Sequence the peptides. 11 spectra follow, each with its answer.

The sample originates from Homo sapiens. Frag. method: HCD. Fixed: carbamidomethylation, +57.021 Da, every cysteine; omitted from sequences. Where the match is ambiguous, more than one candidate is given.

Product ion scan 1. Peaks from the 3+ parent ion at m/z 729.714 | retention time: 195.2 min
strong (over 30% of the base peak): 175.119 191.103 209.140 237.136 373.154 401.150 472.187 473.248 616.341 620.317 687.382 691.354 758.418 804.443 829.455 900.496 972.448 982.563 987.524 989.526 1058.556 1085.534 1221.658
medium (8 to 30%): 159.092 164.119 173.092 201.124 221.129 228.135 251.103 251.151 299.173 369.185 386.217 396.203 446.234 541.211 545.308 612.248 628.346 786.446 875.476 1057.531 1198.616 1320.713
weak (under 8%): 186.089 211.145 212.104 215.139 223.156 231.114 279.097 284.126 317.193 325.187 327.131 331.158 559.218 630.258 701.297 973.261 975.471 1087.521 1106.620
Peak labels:
- y1, 175.119
- y3, 317.193
- y4, 446.234
- y5, 545.308
- y6, 616.341
- y7, 687.382
- y8, 758.418
- y9, 829.455
- y10, 900.496
- y11, 987.524
- y12, 1058.556
Candidate: (+43.01)-LNTLARCSGIASAAAAAVEAAR (high, 99%)
Chemical formula: C89H155N31O31S

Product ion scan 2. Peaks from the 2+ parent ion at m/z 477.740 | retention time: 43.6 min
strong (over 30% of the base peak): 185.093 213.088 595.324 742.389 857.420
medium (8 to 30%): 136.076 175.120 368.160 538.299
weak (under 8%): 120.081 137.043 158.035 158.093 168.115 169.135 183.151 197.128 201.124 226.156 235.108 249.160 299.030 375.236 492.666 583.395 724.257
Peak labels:
- y1, 175.120
- y3, 375.236
- y4, 538.299
- y5, 595.324
- y6, 742.389
- y7, 857.420
- b2, 213.088
- y1-NH3, 158.093
- a2, 185.093
- internal VT, 201.124
- internal FGY, 368.160
- immonium F, 120.081
- immonium Y, 136.076
Candidate: PDFGYVTR (high, 99%)
Chemical formula: C44H63N11O13

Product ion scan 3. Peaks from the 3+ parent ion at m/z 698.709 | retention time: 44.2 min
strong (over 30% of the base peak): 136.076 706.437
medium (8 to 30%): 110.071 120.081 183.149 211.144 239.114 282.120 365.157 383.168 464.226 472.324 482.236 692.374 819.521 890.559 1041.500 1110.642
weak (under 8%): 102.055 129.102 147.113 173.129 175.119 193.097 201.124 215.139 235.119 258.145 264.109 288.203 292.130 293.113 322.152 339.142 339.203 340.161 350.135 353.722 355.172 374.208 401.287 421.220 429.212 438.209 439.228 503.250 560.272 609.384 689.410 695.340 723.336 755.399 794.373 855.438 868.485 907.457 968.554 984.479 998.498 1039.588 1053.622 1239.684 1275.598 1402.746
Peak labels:
- y1, 175.119
- y2, 288.203
- y3, 401.287
- y4, 472.324
- y5, 609.384
- y6, 706.437
- y6^2, 353.722
- y7, 819.521
- y8, 890.559
- y9, 1053.622
- y10, 1110.642
- y11, 1239.684
- y12, 1402.746
- b2, 282.120
- b3, 383.168
- b4, 482.236
- b6, 692.374
- b7, 855.438
- b8, 984.479
- b9, 1041.500
- b11, 1275.598
- y6-NH3, 689.410
- b2-H2O, 264.109
- b3-H2O, 365.157
- b4-H2O, 464.226
- a3, 355.172
- internal TV-CO, 173.129
- internal PI-CO, 183.149
- internal TV, 201.124
- internal PI, 211.144
- internal PH, 235.119
- internal HT, 239.114
- internal GYA, 292.130
- internal YE, 293.113
- internal YEG, 350.135
- internal PIY, 374.208
- internal PIYE, 503.250
- internal PIYEG, 560.272
- internal PIYEGY, 723.336
- immonium E, 102.055
- immonium H, 110.071
- immonium Y, 136.076
Candidate: (+43.01)-THTVPIYEGYALPHAILR (high, 99%)
Chemical formula: C97H148N26O26

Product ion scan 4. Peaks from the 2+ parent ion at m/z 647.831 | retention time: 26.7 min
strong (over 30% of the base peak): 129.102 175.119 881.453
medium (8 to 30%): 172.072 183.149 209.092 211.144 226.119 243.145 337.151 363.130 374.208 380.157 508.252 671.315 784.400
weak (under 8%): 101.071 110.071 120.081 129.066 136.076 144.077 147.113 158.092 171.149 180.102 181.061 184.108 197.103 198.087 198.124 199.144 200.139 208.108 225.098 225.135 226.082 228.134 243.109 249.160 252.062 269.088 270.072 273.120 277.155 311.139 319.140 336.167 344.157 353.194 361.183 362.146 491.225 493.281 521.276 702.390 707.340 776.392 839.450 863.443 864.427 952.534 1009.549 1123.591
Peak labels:
- y1, 175.119
- y3, 361.183
- y4, 508.252
- y5, 671.315
- y6, 784.400
- y7, 881.453
- y8, 1009.549
- y9, 1123.591
- b1, 172.072
- y1-NH3, 158.092
- y2-NH3, 273.120
- y3-NH3, 344.157
- y4-NH3, 491.225
- y7-H2O, 863.443
- y7-NH3, 864.427
- b2-NH3, 269.088
- a1, 144.077
- internal PL-CO, 183.149
- internal PL, 211.144
- internal NK, 243.145
- internal LY-CO, 249.160
- internal LY, 277.155
- internal YF, 311.139
- internal PLY, 374.208
- internal PLYF, 521.276
- internal PLYFAD, 707.340
- immonium Q, 101.071
- immonium F, 120.081
- immonium Y, 136.076
Candidate: (+43.01)-QNKPLYFADR (high, 99%)
Chemical formula: C58H87N17O17

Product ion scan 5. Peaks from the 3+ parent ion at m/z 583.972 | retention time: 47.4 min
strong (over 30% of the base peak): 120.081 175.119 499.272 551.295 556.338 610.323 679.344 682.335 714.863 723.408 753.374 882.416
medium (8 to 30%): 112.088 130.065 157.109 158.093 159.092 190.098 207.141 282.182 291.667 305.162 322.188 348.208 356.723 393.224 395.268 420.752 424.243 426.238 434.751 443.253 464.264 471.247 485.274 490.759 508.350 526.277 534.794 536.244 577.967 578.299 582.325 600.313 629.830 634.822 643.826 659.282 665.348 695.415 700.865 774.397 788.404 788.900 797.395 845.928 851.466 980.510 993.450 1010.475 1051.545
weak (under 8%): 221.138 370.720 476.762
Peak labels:
- y1, 175.119
- y2, 322.188
- y3, 393.224
- y4, 464.264
- y5, 551.295
- y6, 682.335
- y7, 753.374
- y8, 882.416
- y9, 1010.475
- b2^2, 157.109
- b3^2, 221.138
- b5^2, 370.720
- b6^2, 434.751
- b7^2, 499.272
- b8^2, 534.794
- b9^2, 600.313
- b10^2, 643.826
- b11^2, 679.344
- b12^2, 714.863
- b13^2, 788.404
- y1-NH3, 158.093
- y2-NH3, 305.162
- y9-NH3, 993.450
- b3-NH3, 424.243
- b4-NH3, 610.323
- b5-NH3, 723.408
- b6-NH3, 851.466
- b6-NH3^2, 426.238
- b7-NH3, 980.510
- b7-NH3^2, 490.759
- b8-NH3, 1051.545
- b8-NH3^2, 526.277
- b10-H2O^2, 634.822
- precursor-H2O^3, 577.967
- precursor-NH3^3, 578.299
- internal RQW, 471.247
- immonium R-NH3, 112.088
- immonium F, 120.081
- immonium W, 159.092
- b13^2 13C, 788.900
Candidate: RRQWLQEAMSAAFR (high, 99%)
Chemical formula: C76H120N26O20S

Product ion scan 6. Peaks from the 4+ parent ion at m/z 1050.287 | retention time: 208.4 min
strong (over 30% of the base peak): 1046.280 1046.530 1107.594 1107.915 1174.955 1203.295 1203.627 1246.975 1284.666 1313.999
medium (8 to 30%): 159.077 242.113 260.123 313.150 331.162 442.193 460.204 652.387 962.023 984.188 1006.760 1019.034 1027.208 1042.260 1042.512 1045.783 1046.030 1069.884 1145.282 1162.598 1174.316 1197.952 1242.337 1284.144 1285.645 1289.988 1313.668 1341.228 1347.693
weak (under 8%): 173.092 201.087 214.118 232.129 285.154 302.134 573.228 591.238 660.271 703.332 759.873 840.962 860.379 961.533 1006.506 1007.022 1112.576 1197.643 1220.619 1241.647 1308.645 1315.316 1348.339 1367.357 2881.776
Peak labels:
- y6, 652.387
- y18^2, 961.533
- y19^2, 1019.034
- y22^2, 1162.598
- y25^2, 1284.144
- y30^3, 1069.884
- y31^3, 1107.594
- y32^3, 1145.282
- y34^3, 1203.295
- y35^3, 1246.975
- y36^3, 1289.988
- y37^3, 1313.668
- b2, 159.077
- b3, 260.123
- b4, 331.162
- b5, 460.204
- b6, 591.238
- b13^2, 703.332
- b14^2, 759.873
- b38^3, 1315.316
- b39^3, 1348.339
- b3-H2O, 242.113
- b4-H2O, 313.150
- b5-H2O, 442.193
- b6-H2O, 573.228
- b7-H2O, 660.271
- b9-H2O, 860.379
- a3, 232.129
- precursor-H2O^4, 1045.783
- precursor-NH3^4, 1046.030
- internal TA, 173.092
- internal AE, 201.087
- internal TAE, 302.134
- precursor-NH3^4 13C, 1046.280
- precursor-NH3^4 13C2, 1046.530
- y34^3 13C, 1203.627
- y37^3 13C, 1313.999
Candidate: TGTAEMSSILEERILGADTSVDLEETGRVLSIGDGIARVH (fairly high, 90%)
Chemical formula: C176H297N51O65S

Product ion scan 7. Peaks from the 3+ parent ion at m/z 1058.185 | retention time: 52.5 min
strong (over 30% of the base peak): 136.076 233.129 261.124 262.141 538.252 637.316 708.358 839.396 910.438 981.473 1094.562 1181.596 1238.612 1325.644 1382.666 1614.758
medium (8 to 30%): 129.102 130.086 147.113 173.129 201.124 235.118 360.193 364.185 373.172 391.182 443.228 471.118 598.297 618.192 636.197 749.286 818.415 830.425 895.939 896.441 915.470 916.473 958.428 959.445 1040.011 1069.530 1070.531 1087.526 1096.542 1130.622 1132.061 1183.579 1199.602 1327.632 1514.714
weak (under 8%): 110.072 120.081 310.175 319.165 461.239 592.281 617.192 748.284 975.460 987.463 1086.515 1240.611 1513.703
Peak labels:
- y1, 147.113
- y2, 262.141
- y3, 391.182
- y4, 538.252
- y5, 637.316
- y5^2, 319.165
- y6, 708.358
- y7, 839.396
- y8, 910.438
- y9, 981.473
- y10, 1094.562
- y11, 1181.596
- y12, 1238.612
- y13, 1325.644
- y14, 1382.666
- y15, 1513.703
- y16, 1614.758
- y19^2, 987.463
- b2, 201.124
- b3, 364.185
- b4, 461.239
- b5, 598.297
- b9, 958.428
- b10, 1086.515
- b11, 1199.602
- b15^2, 830.425
- b16^2, 895.939
- b20^2, 1040.011
- b21^2, 1096.542
- b22^2, 1132.061
- y1-H2O, 129.102
- y1-NH3, 130.086
- y3-H2O, 373.172
- b4-H2O, 443.228
- b18-NH3^2, 959.445
- b21-H2O^2, 1087.526
- a2, 173.129
- internal YP-CO, 233.129
- internal PH, 235.118
- internal YP, 261.124
- internal PYV, 360.193
- internal PYVTM, 592.281
- immonium H, 110.072
- immonium F, 120.081
- immonium Y, 136.076
- b16^2 13C, 896.441
Candidate: SIYPHGSTDKLPYVTMGSGSLAAMAVFEDK (high, 99%)
Chemical formula: C141H218N34O45S2

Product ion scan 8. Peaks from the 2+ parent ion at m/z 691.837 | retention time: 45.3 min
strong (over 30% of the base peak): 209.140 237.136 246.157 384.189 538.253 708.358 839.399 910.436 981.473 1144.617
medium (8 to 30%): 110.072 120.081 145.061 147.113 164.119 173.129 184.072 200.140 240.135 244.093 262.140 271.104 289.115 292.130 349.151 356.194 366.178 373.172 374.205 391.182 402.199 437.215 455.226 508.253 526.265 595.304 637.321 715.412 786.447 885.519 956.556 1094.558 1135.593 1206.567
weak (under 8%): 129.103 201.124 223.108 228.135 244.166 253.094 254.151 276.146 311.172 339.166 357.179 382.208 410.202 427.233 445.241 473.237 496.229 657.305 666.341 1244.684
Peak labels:
- y1, 147.113
- y2, 262.140
- y3, 391.182
- y4, 538.253
- y5, 637.321
- y6, 708.358
- y7, 839.399
- y8, 910.436
- y9, 981.473
- y10, 1094.558
- b2, 145.061
- b4, 289.115
- b5, 402.199
- b6, 473.237
- y1-H2O, 129.103
- y3-H2O, 373.172
- b3-H2O, 184.072
- b4-H2O, 271.104
- b5-H2O, 384.189
- b6-H2O, 455.226
- b7-H2O, 526.265
- b8-H2O, 657.305
- a5, 374.205
- a6, 445.241
- internal SL-CO, 173.129
- internal SL, 201.124
- immonium F, 120.081
Candidate: GSGSLAAMAVFEDK (high, 99%)
Chemical formula: C59H95N15O21S

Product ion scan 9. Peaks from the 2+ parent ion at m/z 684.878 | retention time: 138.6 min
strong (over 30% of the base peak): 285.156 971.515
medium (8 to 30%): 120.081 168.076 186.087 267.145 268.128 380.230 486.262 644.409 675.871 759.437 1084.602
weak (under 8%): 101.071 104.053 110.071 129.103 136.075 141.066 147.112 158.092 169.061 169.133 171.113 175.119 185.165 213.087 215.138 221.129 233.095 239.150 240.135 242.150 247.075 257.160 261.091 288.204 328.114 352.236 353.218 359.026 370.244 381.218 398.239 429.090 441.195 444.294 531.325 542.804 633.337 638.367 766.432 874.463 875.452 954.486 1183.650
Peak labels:
- y1, 175.119
- y2, 288.204
- y4, 444.294
- y5, 531.325
- y6, 644.409
- y7, 759.437
- y8, 874.463
- y9, 971.515
- y9^2, 486.262
- y10, 1084.602
- y10^2, 542.804
- b2, 186.087
- b3, 285.156
- b4, 398.239
- y3-NH3, 370.244
- y9-NH3, 954.486
- b2-H2O, 168.076
- b2-NH3, 169.061
- b3-H2O, 267.145
- b3-NH3, 268.128
- b4-H2O, 380.230
- a1, 101.071
- a2, 158.092
- a3, 257.160
- precursor-H2O^2, 675.871
- internal PD, 213.087
- internal PDD, 328.114
- internal LPDD, 441.195
Candidate: QGVLPDDLSGVIR (high, 99%)
Chemical formula: C59H101N17O20

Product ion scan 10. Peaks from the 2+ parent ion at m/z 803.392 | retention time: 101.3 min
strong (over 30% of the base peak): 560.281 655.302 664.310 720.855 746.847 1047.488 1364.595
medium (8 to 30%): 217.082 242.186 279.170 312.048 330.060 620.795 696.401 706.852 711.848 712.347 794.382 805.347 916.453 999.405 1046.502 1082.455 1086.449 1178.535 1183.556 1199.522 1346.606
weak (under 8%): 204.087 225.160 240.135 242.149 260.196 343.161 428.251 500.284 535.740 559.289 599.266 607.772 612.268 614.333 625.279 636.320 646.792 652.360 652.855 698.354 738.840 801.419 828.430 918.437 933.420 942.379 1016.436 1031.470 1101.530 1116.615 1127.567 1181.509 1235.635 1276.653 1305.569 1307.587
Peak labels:
- y2, 279.170
- y5, 560.281
- y7, 801.419
- y8, 916.453
- y9, 1047.488
- y10, 1178.535
- y11, 1307.587
- y12, 1364.595
- y13^2, 746.847
- b2, 242.186
- b4, 428.251
- b5, 559.289
- b7, 805.347
- b8, 918.437
- b9, 1046.502
- b10, 1183.556
- b11^2, 620.795
- b12^2, 664.310
- b13^2, 720.855
- y12-H2O, 1346.606
- b2-NH3, 225.160
- b12-H2O^2, 655.302
- b13-H2O^2, 711.848
- b13-NH3^2, 712.347
- precursor-H2O^2, 794.382
- internal LQ, 242.149
Candidate: LKGEMMDLQHGSLF (high, 99%)
Chemical formula: C70H112N18O21S2

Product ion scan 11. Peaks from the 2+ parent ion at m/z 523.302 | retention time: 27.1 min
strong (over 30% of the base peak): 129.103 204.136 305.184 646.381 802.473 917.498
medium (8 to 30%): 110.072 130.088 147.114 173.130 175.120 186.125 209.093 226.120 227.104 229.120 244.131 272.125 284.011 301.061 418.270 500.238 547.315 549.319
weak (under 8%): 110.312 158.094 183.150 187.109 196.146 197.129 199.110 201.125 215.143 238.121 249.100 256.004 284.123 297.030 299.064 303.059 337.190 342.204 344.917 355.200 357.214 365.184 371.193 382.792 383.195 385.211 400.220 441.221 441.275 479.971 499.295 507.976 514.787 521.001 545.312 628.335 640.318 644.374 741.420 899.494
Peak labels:
- y1, 147.114
- y2, 204.136
- y3, 305.184
- y4, 418.270
- y5, 547.315
- y6, 646.381
- y8, 802.473
- y9, 917.498
- b2, 244.131
- b4, 400.220
- b5, 499.295
- b6, 628.335
- b7, 741.420
- b9, 899.494
- y1-H2O, 129.103
- y1-NH3, 130.088
- y2-H2O, 186.125
- y2-NH3, 187.109
- b2-H2O, 226.120
- b2-NH3, 227.104
- b3-NH3, 284.123
- b4-NH3, 383.195
- precursor-NH3^2, 514.787
- internal IT-H2O, 197.129
- internal VE-CO, 201.125
- internal IT, 215.143
- internal VE, 229.120
- internal DGV, 272.125
- internal VEI, 342.204
- internal DGVV, 371.193
- internal GVVE, 385.211
- internal VVEI, 441.275
Candidate: KDGVVEITGK (high, 99%)
Chemical formula: C45H80N12O16